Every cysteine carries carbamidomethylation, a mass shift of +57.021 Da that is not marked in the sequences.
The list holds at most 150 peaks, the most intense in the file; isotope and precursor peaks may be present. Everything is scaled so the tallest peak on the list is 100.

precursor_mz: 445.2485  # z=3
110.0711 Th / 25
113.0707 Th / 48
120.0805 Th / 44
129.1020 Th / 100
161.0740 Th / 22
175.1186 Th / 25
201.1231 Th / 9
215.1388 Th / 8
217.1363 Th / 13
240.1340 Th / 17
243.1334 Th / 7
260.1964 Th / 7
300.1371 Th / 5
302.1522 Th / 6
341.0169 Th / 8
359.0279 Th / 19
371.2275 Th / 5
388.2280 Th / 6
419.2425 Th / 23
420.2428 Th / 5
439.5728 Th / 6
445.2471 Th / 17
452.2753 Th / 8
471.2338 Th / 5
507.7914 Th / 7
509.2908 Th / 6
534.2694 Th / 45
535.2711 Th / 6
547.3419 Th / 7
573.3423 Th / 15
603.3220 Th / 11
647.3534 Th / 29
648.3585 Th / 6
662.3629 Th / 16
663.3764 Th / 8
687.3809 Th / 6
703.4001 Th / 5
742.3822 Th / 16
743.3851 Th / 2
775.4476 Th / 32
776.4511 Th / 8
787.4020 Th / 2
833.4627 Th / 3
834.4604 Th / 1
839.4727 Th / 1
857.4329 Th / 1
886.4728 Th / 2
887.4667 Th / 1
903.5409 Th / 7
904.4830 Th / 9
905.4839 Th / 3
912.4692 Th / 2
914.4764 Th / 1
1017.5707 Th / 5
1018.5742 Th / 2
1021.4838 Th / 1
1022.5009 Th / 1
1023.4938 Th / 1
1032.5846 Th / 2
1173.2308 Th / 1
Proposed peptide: KGMLEKIDMIR, probability 99%
Formula: C57H104N16O16S2
Intensity explained: 38%
Backbone bonds with an ion: 8 of 10
Protein match: RNA-binding protein 12 (RBM12, Q9NTZ6)
Organism: Homo sapiens
Precursor neutral mass: 1332.724 Da
Identified fragments: y1 = 175.1186, b3-NH3 = 300.1371, internal GML = 302.1522, internal LEK = 371.2275, y6++ = 388.2280, y3 = 419.2425, y3 isotope = 420.2428, prec-NH3+++ = 439.5728, prec+++ = 445.2471, y8++ = 509.2908, y4 = 534.2694, y4 isotope = 535.2711, y10++ = 603.3220, y5 = 647.3534, y5 isotope = 648.3585, b6 = 687.3809, y6 = 775.4476, y6 isotope = 776.4511, y7-H2O = 886.4728, y7 = 904.4830, y7 isotope = 905.4839, y8 = 1017.5707, y8 isotope = 1018.5742

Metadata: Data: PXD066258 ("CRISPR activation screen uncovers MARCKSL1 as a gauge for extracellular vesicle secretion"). The sample analysed here came from Homo sapiens. For digestion, trypsin was used. The fragments were produced by HCD.